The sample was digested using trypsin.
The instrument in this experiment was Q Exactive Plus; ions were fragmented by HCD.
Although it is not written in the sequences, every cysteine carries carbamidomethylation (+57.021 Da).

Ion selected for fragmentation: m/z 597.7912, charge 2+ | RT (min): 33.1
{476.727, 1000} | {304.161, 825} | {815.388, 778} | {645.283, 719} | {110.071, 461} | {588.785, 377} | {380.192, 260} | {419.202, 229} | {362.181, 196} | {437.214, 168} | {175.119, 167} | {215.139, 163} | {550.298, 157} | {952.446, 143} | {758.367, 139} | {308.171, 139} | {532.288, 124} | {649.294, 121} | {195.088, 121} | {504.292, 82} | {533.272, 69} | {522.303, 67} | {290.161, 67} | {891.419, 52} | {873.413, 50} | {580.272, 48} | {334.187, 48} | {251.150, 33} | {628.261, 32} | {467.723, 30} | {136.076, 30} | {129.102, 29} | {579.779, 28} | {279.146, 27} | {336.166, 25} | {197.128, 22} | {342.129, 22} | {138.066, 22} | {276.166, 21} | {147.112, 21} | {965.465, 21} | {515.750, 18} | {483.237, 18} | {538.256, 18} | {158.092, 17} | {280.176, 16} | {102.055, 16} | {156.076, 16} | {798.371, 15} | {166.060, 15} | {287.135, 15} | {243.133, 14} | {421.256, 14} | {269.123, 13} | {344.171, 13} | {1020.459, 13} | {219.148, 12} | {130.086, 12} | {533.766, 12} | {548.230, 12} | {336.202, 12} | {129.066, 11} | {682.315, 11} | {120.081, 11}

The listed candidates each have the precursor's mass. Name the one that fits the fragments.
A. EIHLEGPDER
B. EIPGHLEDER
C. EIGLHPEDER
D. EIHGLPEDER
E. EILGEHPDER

D = EIHGLPEDER. In terms of matched b and y ions, the counts are 11 for A, 10 for B, 11 for C, 15 for D and 8 for E.

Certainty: 0.99
Annotation: y1 175.119; y2 304.161; y4 548.230; y5 645.283; y6 758.367; y7 815.388; y8 952.446; y8^2 476.727; y9^2 533.272; b2 243.133; b3 380.192; b4 437.214; b5 550.298; b8 891.419; b9 1020.459; y1-NH3 158.092; y2-NH3 287.135; y5-NH3 628.261; y8-H2O^2 467.723; b3-H2O 362.181; b4-H2O 419.202; b5-H2O 532.288; b8-H2O 873.413; a1 102.055; a2 215.139; a5 522.303; precursor-H2O^2 588.785; int(HG) 195.088; int(IH) 251.150; int(IHG) 308.171; int(PED) 342.129; int(IHGL) 421.256; Imm-H 110.071